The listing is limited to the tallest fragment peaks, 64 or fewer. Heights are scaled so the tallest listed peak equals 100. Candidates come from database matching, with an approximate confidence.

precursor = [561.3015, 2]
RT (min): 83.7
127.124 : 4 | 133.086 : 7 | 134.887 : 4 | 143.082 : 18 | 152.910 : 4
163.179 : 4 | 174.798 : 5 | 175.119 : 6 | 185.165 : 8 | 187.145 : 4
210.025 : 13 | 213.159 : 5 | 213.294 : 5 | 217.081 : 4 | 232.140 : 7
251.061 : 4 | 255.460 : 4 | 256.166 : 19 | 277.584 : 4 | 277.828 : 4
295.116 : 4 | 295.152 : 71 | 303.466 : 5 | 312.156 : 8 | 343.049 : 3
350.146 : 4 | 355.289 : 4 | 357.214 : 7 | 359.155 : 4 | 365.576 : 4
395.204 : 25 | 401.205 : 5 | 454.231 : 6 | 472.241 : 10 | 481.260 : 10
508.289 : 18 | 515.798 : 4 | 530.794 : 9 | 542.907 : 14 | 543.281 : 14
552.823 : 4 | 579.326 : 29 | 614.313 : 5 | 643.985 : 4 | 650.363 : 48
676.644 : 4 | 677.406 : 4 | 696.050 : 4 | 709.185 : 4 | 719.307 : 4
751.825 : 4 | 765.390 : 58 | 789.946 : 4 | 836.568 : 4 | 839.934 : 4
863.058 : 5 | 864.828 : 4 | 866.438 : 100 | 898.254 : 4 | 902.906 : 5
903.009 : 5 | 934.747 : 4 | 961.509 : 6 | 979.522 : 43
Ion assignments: [(175.119, "y1"), (232.140, "y2"), (395.204, "y3"), (508.289, "y4"), (579.326, "y5"), (650.363, "y6"), (765.390, "y7"), (866.438, "y8"), (979.522, "y9"), (143.082, "b1"), (256.166, "b2"), (357.214, "b3"), (472.241, "b4"), (543.281, "b5"), (614.313, "b6"), (961.509, "y9-H2O"), (481.260, "y9-H2O^2"), (454.231, "b4-H2O"), (217.081, "int(TD)"), (359.155, "int(TDAA)"), (401.205, "int(LTDA)")]
Best match: [Carbamyl]-VLTDAAIYGR (strong, 90%)
Calculated mass: 1120.5877 Da; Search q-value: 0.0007; Organism: Dehalococcoides mccartyi; Measured neutral mass: 1120.588 Da; Residues the ladder does not order: none

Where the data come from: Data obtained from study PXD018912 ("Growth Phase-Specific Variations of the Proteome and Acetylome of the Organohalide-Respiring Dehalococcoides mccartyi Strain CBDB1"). The origin of the sample is Dehalococcoides mccartyi CBDB1. Conditions of this sample: strain: CBDB1; material: cells; medium: carbonate-buffered synthetic medium with acetate, hydrogen and 1,2,3-trichlorobenzene. The peptides come from proteins digested with trypsin.